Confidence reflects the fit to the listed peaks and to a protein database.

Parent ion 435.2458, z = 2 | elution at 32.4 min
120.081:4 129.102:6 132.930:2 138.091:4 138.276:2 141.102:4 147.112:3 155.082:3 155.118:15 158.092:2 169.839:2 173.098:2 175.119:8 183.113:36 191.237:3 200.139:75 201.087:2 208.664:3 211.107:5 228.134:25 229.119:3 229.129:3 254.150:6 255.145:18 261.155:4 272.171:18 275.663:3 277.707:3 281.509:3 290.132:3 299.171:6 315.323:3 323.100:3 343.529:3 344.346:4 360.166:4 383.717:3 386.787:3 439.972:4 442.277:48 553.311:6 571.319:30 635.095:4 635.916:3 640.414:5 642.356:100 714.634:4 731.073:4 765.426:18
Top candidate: NLAEGIPR, firm
Share of listed intensity explained: 65%
Protein's organism: Candidatus Thiodictyon
Order not shown by the fragments: N1-L2, G5-I6
Peak assignments:
| m/z | ion |
|---|---|
| 175.119 | y1 |
| 272.171 | y2 |
| 442.277 | y4 |
| 571.319 | y5 |
| 642.356 | y6 |
| 228.134 | b2 |
| 299.171 | b3 |
| 158.092 | y1-NH3 |
| 255.145 | y2-NH3 |
| 553.311 | y5-H2O |
| 211.107 | b2-NH3 |
| 200.139 | a2 |
| 201.087 | int(AE) |

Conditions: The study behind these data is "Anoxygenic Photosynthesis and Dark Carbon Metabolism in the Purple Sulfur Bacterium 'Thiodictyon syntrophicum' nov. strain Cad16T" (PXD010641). Species sampled: Candidatus Thiodictyon syntrophicum str. Cad16. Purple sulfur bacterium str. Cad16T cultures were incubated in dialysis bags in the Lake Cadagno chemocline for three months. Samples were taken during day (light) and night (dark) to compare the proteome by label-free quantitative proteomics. Proteolytic enzyme: trypsin. The peptide ions were fragmented by HCD; the mass spectrometer was Q Exactive.